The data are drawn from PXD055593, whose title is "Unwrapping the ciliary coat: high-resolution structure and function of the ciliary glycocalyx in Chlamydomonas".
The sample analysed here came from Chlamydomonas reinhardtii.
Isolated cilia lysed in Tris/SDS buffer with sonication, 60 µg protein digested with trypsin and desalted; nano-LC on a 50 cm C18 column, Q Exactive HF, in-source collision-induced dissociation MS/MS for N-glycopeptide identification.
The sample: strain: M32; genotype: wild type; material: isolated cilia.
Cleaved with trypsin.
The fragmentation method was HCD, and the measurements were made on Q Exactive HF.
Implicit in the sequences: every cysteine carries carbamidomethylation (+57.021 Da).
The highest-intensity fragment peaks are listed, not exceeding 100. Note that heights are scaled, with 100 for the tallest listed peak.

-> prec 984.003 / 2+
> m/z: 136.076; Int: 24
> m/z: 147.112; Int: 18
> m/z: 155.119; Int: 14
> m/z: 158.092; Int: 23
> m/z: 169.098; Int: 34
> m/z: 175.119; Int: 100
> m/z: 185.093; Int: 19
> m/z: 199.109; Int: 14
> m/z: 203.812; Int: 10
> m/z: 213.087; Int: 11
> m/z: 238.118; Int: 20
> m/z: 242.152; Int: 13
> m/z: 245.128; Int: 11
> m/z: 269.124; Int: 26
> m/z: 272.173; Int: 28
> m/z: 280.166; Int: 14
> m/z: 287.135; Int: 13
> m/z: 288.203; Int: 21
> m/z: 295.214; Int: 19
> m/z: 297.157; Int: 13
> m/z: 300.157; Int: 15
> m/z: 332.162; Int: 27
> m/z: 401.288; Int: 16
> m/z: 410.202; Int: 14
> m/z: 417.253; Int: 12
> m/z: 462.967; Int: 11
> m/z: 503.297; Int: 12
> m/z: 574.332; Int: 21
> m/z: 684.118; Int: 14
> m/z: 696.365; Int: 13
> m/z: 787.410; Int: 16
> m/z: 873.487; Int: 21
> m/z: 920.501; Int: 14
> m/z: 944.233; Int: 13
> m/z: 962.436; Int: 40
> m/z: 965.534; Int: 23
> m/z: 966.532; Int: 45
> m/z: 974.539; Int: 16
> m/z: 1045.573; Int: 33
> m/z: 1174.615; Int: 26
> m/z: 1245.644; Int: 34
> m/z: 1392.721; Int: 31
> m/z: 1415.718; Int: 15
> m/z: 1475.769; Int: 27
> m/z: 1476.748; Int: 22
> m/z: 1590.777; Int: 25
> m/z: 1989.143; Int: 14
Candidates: {"KALDM[Oxidation]FAEATGLEASQLR": "99%"}
PTMs: oxidation on M5; Chemical formula: C84H139N23O29S; Intensity explained: 46%; Bonds covered: 10 of 17; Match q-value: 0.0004; Protein: Uncharacterized protein (CHLRE_10g424250v5, A8ICC1); Organism: Chlamydomonas reinhardtii; Stretches of unproven order: K1-M5, G11-E13, S15-Q16
Annotation: 158.092 y1-NH3, 175.119 y1, 269.124 internal ASQ-H2O, 287.135 internal ASQ, 288.203 y2, 295.214 b3-H2O, 300.157 internal ALD, 503.297 y4, 574.332 y5, 873.487 y8, 974.539 y9, 1045.573 y10, 1174.615 y11, 1245.644 y12, 1392.721 y13, 1475.769 y14-CH4SO, 1590.777 y15-CH4SO